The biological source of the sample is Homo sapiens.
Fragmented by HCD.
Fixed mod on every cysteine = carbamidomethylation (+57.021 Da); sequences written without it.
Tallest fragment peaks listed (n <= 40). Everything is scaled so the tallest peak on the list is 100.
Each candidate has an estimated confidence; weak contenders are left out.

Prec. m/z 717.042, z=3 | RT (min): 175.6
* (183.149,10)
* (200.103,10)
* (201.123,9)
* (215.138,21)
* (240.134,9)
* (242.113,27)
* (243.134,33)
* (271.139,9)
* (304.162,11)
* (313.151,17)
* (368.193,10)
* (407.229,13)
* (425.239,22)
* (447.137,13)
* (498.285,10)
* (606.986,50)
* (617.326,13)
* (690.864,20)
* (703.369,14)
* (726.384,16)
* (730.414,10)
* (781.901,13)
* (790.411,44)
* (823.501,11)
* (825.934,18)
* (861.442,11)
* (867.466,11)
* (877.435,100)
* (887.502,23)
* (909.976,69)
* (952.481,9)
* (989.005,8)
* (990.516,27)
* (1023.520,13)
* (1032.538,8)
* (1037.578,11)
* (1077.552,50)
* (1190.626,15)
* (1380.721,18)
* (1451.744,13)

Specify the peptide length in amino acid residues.
Number of residues: 22.

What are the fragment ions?
304.162 y2+ +ER, 730.414 y6+, 867.466 y7+ +H, 1037.578 y9+ +GL, 1380.721 y13+, 690.864 y13++, 1451.744 y14+ +A, 726.384 y14++, 790.411 y15++ +Q, 825.934 y16++ +A, 861.442 y17++ +A, 909.976 y18++ +P, 989.005 y20++ +SA, 425.239 y7-H2O++, 781.901 y15-NH3++, 242.113 b3-H2O+, 313.151 b4-H2O+, 200.103 AQ internal, 215.138 LE-CO internal, 240.134 APA internal, 243.134 LE internal, 271.139 AAQ internal, 368.193 PAAQ internal

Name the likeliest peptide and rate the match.
TASAPAAQAGASQGLHALLEER
Estimated probability: 98%
Other contenders: none

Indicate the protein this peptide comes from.
Coiled-coil and C2 domain-containing protein 1B (CC2D1B, Q5T0F9), residues 152 to 173.